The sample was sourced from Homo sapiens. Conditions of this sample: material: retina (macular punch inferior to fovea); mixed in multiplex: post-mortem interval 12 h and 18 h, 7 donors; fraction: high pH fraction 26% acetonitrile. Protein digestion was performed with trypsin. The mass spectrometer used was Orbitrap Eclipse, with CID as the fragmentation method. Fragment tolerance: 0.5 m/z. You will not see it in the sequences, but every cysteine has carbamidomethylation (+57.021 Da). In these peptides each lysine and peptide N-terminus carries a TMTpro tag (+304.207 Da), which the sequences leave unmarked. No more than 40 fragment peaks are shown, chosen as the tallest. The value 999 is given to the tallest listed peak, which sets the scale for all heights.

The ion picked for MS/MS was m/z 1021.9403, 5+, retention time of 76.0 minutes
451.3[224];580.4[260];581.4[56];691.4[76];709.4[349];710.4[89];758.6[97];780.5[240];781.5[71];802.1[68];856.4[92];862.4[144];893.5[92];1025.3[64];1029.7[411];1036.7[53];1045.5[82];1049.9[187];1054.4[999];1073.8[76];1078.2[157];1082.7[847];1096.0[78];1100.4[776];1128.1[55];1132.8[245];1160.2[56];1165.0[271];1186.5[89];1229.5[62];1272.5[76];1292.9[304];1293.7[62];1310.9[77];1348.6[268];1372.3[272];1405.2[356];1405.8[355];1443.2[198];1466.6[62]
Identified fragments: 451.3 (y1 +K), 580.4 (y2 +E), 709.4 (y3 +E), 780.5 (y4 +A), 893.5 (y5 +L), 758.6 (b4), 1292.9 (b18 2+), 1229.5 (b25 3+), 1272.5 (b26 3+ +E), 1310.9 (b27 3+ +D), 1348.6 (b28 3+ +I), 1372.3 (b29 3+ +A), 1405.2 (b30 3+ +V), 1443.2 (b31 3+ +L), 1466.6 (b32 3+ +A), 691.4 (y3-H2O), 856.4 (b5-NH3), 1186.5 (b24 3+ or b8-NH3), 581.4 (y2 iso1), 710.4 (y3 iso1), 781.5 (y4 iso1)
Peptide: IINLDNESQTTSSSNNEKPGEQEKEEDIAVLAEEK, 0.90
Chemical formula: C192[13C]28H362N48[15N]8O80; Calculated monoisotopic mass: 5104.6682 Da; Matched intensity: 41%; Organism: Homo sapiens; Precursor neutral mass: 5104.665 Da; Residues whose order the peaks leave open: I1-L4, D5-K18, P19-E25